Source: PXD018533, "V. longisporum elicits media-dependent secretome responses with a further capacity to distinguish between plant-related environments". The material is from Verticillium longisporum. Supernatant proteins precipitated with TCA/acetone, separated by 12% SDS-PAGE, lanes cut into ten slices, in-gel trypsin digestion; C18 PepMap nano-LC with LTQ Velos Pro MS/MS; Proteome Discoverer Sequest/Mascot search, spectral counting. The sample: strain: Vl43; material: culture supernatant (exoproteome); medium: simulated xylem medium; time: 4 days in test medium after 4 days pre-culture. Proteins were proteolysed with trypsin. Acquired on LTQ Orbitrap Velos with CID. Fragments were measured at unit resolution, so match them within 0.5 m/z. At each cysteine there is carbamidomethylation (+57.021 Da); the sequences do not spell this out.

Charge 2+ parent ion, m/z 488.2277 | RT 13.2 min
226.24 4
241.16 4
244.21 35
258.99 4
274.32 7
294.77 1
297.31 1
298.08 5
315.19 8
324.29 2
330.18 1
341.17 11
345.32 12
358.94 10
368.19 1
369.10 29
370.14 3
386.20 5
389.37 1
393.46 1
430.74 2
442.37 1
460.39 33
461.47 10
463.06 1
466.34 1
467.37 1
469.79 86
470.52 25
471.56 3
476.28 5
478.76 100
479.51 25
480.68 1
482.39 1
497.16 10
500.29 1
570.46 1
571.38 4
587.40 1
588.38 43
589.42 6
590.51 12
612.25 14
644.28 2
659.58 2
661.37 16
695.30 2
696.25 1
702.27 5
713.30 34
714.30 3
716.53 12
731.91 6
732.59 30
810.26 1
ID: DQAANSDVR
Posterior probability: 99%
Could also be: -
Formula: C37H62N14O17; Monoisotopic mass: 974.4417 Da; Mass error: -0.9 ppm; Backbone bonds with an ion: 5 of 8; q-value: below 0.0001; Precursor neutral mass: 974.441 Da; Order not shown by the fragments: D1-Q2, S6-D7, V8-R9
Labelled peaks: 226.24 b2-H2O | 244.21 b2 | 274.32 y2 | 298.08 b3-NH3 | 315.19 b3 | 369.10 b4-NH3 | 370.14 b4-NH3 13C | 386.20 b4 | 476.28 y4 | 478.76 prec-H2O²⁺ | 590.51 y5 | 661.37 y6 | 702.27 b7 | 732.59 y7